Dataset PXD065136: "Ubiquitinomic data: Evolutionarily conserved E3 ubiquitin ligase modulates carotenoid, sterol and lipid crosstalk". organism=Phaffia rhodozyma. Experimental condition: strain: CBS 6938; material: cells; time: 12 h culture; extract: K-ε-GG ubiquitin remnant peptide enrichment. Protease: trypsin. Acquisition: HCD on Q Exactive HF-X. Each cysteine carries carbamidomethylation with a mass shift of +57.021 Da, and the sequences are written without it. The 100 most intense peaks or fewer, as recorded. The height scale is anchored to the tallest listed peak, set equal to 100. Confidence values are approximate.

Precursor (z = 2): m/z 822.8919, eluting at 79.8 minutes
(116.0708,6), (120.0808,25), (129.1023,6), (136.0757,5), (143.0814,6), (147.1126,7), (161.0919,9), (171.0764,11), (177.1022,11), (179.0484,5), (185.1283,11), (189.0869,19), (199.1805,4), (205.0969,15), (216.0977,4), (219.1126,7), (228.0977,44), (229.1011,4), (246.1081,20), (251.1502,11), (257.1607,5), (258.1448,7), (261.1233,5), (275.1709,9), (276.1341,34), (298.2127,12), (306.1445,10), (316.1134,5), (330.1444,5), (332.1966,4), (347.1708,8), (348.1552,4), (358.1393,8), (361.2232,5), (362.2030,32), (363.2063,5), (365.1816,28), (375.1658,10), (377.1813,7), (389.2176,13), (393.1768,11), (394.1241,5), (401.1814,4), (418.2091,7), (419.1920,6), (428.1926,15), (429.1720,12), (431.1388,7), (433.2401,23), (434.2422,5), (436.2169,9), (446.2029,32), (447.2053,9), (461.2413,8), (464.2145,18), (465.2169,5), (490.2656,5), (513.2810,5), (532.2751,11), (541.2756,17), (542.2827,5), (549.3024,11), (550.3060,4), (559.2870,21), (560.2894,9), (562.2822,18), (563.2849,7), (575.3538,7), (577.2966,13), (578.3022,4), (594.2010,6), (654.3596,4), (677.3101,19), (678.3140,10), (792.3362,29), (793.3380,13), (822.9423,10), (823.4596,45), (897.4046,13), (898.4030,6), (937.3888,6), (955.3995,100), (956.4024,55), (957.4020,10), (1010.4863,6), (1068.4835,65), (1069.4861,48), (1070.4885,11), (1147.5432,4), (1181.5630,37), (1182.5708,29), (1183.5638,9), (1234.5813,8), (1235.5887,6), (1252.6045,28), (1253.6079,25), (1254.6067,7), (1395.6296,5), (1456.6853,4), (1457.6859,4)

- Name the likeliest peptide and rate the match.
  STGFALIYDDEASQK - 0.99

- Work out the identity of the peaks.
  immonium F (120.0808) | y1-H2O (129.1023) | immonium Y (136.0757) | y1 (147.1126) | a2 (161.0919) | b2-H2O (171.0764) | int GF-CO (177.1022) | int AL (185.1283) | b2 (189.0869) | int GF (205.0969) | int SQ (216.0977) | int FA (219.1126) | b3-H2O (228.0977) | b3-H2O+i (229.1011) | b3 (246.1081) | y2-H2O (257.1607) | y2-NH3 (258.1448) | y2 (275.1709) | int GFA (276.1341) | int ALI (298.2127) | int TGF (306.1445) | int DEA (316.1134) | int FAL (332.1966) | y3 (362.2030) | y3+i (363.2063) | a4 (365.1816) | b4-H2O (375.1658) | int TGFA (377.1813) | int GFAL (389.2176) | b4 (393.1768) | int YDD (394.1241) | int DDEA (431.1388) | y4 (433.2401) | y4+i (434.2422) | a5 (436.2169) | b5-H2O (446.2029) | b5-H2O+i (447.2053) | b5 (464.2145) | b5+i (465.2169) | a6 (549.3024) | a6+i (550.3060) | b6-H2O (559.2870) | b6-H2O+i (560.2894) | y5 (562.2822) | y5+i (563.2849) | b6 (577.2966) | b6+i (578.3022) | y6 (677.3101) | y6+i (678.3140) | y7 (792.3362) | y7+i (793.3380) | y8-H2O (937.3888) | y8 (955.3995) | y8+i (956.4024) | y8+2i (957.4020) | y9 (1068.4835) | y9+i (1069.4861) | y9+2i (1070.4885) | y10 (1181.5630) | y10+i (1182.5708) | y10+2i (1183.5638) | y11 (1252.6045) | y11+i (1253.6079) | y11+2i (1254.6067) | y13 (1456.6853) | y13+i (1457.6859)

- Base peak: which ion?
  Ion y8 is the peak at m/z 955.3995: the last 8 residues (YDDEASQK), charge 1+.

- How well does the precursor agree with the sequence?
  The expected m/z is 822.8912, making the error +0.8 ppm.

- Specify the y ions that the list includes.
  y1, y2, y3, y4, y5, y6, y7, y8, y9, y10, y11 and y13.